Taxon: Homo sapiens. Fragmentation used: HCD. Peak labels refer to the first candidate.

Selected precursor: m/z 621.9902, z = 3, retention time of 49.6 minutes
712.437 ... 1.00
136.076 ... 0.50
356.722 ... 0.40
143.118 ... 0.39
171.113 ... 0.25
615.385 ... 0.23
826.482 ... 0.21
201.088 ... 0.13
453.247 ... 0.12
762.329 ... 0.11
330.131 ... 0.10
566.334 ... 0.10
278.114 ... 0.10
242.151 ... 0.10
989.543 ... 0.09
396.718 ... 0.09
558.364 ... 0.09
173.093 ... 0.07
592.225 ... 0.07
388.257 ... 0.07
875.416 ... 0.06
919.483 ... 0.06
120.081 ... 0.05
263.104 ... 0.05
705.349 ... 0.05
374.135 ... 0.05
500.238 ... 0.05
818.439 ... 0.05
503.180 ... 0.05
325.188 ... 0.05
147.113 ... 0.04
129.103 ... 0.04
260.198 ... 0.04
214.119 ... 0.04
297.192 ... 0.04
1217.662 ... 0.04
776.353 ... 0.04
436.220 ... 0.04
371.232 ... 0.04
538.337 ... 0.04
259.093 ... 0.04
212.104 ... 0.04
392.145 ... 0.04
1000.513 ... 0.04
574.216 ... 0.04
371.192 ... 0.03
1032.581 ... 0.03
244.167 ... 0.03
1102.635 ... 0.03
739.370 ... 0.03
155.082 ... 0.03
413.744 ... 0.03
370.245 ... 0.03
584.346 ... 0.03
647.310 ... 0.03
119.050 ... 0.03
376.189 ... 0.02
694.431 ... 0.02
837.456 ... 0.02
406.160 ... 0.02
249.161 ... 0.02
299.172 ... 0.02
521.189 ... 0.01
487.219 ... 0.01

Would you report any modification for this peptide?
Negative.

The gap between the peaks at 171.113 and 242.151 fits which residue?
A residue mass of 71.037, that of alanine (A), matches the observed gap of 71.038.

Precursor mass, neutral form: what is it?
1862.949 Da. Working: subtract the proton mass 1.00728 from the m/z, then multiply by 3.

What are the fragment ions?
147.113 y_1 +K, 260.198 y_2 +L, 388.257 y_3 +Q, 558.364 y_5 +GL, 615.385 y_6 +G, 712.437 y_7 +P, 356.722 y_7(2+), 826.482 y_8 +N, 413.744 y_8(2+), 989.543 y_9 +Y, 1102.635 y_10 +L, 1217.662 y_11 +D, 171.113 b_2 +AV, 242.151 b_3 +A, 371.192 b_4 +E, 500.238 b_5 +E, 647.310 b_6 +F, 762.329 b_7 +D, 875.416 b_8 +L, 129.103 y_1-H2O, 370.245 y_3-H2O, 371.232 y_3-NH3, 143.118 a_2, 155.082 int PG, 173.093 int AE-CO, 201.088 int AE, 212.104 int NP, 259.093 int EE, 263.104 int FD, 278.114 int YN, 299.172 int GLQ, 325.188 int PGGL, 330.131 int AEE, 374.135 int EFD-H2O, 376.189 int FDL, 392.145 int EFD, 406.160 int EEF, 453.247 int PGGLQ, 521.189 int EEFD, 566.334 int PGGLQL, 120.081 F immonium, 136.076 Y immonium

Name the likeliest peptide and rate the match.
1. AVAEEFDLYNPGGLQLK - secure, 99%

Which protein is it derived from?
Amphoterin-induced protein 3 (AMIGO3, Q86WK7), residues 471 to 487.